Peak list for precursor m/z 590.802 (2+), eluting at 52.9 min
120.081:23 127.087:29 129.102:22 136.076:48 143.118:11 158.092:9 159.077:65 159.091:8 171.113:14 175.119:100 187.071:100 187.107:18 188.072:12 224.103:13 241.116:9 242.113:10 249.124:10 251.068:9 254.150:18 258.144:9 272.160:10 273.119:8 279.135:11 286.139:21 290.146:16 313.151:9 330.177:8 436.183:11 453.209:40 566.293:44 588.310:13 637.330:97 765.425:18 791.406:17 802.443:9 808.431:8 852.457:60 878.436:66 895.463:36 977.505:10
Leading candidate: DAVSK[Carbamyl]ALYDR (90%)
Modified residues: carbamylation on K5
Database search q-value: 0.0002
Taxon: Salpingoeca rosetta
Marked peaks:
136.076	imm Y
143.118	int(AV-CO)
158.092	y1-NH3+
159.077	a2+
171.113	int(AV)
175.119	y1+
187.071	b2+
187.107	int(VS)
258.144	a3+
273.119	y2-NH3+
286.139	b3+
290.146	y2+
330.177	int(SK[Carbamyl]A)
436.183	y3-NH3+
453.209	y3+
566.293	y4+
637.330	y5+
791.406	y6-NH3+
808.431	y6+
878.436	y7-NH3+
895.463	y7+
977.505	y8-NH3+

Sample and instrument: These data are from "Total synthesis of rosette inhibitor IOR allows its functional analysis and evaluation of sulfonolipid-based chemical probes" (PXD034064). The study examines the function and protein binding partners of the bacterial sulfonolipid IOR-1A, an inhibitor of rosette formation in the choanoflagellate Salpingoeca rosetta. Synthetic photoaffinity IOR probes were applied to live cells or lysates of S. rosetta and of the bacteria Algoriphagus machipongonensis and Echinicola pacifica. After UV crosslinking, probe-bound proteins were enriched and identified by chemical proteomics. Digestion was done with trypsin.